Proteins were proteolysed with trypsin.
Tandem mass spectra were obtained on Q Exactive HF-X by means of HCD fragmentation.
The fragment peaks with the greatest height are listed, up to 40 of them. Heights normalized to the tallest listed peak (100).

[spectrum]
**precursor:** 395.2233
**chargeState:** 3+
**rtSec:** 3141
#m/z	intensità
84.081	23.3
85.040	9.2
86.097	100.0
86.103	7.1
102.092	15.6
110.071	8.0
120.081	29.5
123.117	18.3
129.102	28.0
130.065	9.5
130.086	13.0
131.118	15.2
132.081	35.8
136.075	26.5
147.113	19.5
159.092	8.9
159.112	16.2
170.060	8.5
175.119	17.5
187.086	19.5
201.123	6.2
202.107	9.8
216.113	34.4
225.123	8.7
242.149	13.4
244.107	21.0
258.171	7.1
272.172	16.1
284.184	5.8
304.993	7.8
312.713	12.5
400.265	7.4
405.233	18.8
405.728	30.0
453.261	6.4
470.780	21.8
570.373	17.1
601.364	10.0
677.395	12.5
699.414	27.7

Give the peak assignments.
y1 +R at 175.119 | y2 +P at 272.172 | y3 +K at 400.265 | y5 +GL at 570.373 | y6 +E at 699.414 | y8^2 +LQ at 470.780 | b2 +GW at 244.107 | y7-H2O^2 at 405.233 | y7-NH3^2 at 405.728 | a2 at 216.113 | internal LQ at 242.149 | imm. K-NH3 at 84.081 | imm. L/I at 86.097 | imm. W at 159.092

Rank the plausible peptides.
GWLQEGLKPR
Reliability: 99%